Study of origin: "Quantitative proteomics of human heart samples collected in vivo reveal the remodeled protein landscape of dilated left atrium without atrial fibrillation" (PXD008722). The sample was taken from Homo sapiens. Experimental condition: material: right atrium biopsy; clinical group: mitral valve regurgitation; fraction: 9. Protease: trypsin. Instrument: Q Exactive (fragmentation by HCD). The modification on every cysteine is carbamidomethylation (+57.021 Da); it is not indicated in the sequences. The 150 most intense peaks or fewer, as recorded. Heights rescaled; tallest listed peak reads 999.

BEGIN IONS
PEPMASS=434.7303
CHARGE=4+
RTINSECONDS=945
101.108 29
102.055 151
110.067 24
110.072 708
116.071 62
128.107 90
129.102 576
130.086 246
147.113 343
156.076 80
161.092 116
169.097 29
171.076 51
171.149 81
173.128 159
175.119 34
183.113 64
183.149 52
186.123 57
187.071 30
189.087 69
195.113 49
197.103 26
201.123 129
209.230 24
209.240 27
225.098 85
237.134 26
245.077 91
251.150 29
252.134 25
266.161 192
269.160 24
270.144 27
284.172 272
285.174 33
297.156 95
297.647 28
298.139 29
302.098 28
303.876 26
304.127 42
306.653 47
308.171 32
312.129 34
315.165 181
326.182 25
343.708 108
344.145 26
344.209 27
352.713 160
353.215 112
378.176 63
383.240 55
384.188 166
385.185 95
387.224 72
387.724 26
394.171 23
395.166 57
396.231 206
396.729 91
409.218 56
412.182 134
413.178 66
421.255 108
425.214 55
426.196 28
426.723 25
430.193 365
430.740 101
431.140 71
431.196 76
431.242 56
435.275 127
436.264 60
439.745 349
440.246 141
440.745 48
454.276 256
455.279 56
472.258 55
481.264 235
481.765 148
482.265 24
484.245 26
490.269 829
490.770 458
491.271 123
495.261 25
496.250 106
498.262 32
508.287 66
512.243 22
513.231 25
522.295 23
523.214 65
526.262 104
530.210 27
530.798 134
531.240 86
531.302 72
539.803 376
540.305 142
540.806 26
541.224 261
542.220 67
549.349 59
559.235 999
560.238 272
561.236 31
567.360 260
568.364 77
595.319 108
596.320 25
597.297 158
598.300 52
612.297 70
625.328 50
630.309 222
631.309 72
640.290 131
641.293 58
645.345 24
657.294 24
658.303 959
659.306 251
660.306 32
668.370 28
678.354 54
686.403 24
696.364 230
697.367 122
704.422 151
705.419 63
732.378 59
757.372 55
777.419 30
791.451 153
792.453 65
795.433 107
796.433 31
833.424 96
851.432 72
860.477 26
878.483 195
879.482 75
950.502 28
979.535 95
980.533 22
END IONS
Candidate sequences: {"KGEDEVVTSSHLAVHK": "99%"}
Modifications: none; Elemental formula: C74H122N22O26; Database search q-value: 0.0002
Peaks accounted for: b5 (559.235); b6 (658.303); y9²⁺ (490.269); Imm-H (110.072); y1-H2O (129.102); y9²⁺+i (490.770); y10²⁺ (539.803); b4 (430.193); y8²⁺ (439.745); y1 (147.113); b5+i (560.238); y2 (284.172); b5-H2O (541.224); y5 (567.360); y4 (454.276); b6+i (659.306); y1-NH3 (130.086); y9-H2O²⁺ (481.264); a6 (630.309); y7²⁺ (396.231); y8 (878.483); y2-H2O (266.161); b3 (315.165); y6²⁺ (352.713); internal-VT-CO (173.128); y7 (791.451); y6 (704.422); Imm-E (102.055); y9-H2O²⁺+i (481.765); y10²⁺+i (540.305); y8²⁺+i (440.246); b4-H2O (412.182); y10-H2O²⁺ (530.798); b6-H2O (640.290); internal-VT (201.123); y9²⁺+2i (491.271); internal-TS-CO (161.092); y6²⁺+i (353.215); internal-HLAV (421.255); y8-H2O²⁺ (430.740); b3-H2O (297.156); y9 (979.535); y7²⁺+i (396.729); internal-ED (245.077); a5 (531.240); internal-SH (225.098); y5+i (568.364); b4+i (431.196); y8+i (879.482); y7-H2O²⁺ (387.224); a6+i (631.309); y10-H2O²⁺+i (531.302); internal-GEDE (431.140); internal-TS (189.087); internal-TSSH (413.178); y7+i (792.453); internal-VT-H2O (183.113); y6+i (705.419); y4-H2O (436.264); b6-H2O+i (641.293); b2 (186.123); y8-H2O²⁺+i (431.242); y4+i (455.279); internal-SHLA (409.218); y3 (383.240); internal-SSHL (425.214); b7 (757.372); internal-TS-H2O (171.076); y8²⁺+2i (440.745); internal-SSH (312.129); y2+i (285.174); b6+2i (660.306); internal-AVH (308.171); b5+2i (561.236); internal-GE (187.071); b2-NH3 (169.097); internal-HL (251.150); a1 (101.108); b3-NH3 (298.139); internal-GED (302.098); y7-H2O²⁺+i (387.724); y10²⁺+2i (540.806); y8-H2O (860.477); internal-DEV (344.145); internal-VH (237.134); internal-SH-CO (197.103); y9-H2O²⁺+2i (482.265); y12-NH3²⁺ (645.345); y9+i (980.533)